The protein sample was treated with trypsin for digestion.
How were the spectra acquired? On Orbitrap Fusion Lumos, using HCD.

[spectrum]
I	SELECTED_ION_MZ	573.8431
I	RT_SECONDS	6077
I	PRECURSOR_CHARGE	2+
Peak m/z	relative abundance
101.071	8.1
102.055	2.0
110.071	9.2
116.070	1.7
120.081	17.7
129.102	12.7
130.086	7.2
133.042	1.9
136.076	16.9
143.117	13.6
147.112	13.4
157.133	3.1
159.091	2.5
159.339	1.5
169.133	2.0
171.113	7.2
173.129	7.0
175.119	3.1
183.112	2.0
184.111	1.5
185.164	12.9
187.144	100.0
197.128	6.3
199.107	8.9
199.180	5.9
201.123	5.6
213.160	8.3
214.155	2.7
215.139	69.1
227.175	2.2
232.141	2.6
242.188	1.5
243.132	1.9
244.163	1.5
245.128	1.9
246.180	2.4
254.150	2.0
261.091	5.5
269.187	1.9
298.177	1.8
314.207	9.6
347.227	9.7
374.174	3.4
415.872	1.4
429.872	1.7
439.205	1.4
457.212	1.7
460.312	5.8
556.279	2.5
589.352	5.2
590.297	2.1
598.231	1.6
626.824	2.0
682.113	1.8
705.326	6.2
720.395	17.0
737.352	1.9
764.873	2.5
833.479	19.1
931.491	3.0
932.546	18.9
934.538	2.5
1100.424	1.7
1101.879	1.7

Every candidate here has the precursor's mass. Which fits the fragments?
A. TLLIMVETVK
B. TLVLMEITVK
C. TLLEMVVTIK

TLVLMEITVK, choice B. A count of matched b and y ions gives 5 for A, 10 for B and 4 for C.

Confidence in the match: 99%
Annotated peaks:
102.055: imm(E)
129.102: y1-H2O
130.086: y1-NH3
147.112: y1
173.129: internal TV-CO
183.112: internal TV-H2O
185.164: internal LV-CO
187.144: a2
197.128: b2-H2O
201.123: internal TV
213.160: internal LV
215.139: b2
243.132: internal EI
246.180: y2
261.091: internal ME
314.207: b3
347.227: y3
374.174: internal LME
460.312: y4
589.352: y5
720.395: y6
833.479: y7
932.546: y8